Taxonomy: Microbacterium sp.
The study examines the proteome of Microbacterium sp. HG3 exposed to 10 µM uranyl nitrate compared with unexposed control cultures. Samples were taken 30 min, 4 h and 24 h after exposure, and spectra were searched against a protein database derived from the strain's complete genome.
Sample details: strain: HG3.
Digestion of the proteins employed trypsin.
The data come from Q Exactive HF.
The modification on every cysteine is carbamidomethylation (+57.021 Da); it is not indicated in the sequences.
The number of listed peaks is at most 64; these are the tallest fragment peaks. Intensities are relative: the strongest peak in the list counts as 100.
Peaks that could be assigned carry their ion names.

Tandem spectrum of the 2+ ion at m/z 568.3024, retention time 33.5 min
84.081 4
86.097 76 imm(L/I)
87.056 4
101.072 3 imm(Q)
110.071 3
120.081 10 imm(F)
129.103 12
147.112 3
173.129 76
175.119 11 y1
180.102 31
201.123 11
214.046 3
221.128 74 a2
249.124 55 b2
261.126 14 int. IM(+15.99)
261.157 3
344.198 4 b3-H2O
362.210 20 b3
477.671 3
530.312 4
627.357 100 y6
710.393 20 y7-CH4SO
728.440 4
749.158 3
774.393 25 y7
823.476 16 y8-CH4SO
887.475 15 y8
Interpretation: TFIM(+15.99)PGQAVR [almost certain]
Modifications: oxidation on M4 | Molecular formula: C50H82N14O14S | Monoisotopic mass: 1134.5856 Da | Mass error: +4.1 ppm | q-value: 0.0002 | Residues whose order the peaks leave open: T1-F2, P5-V9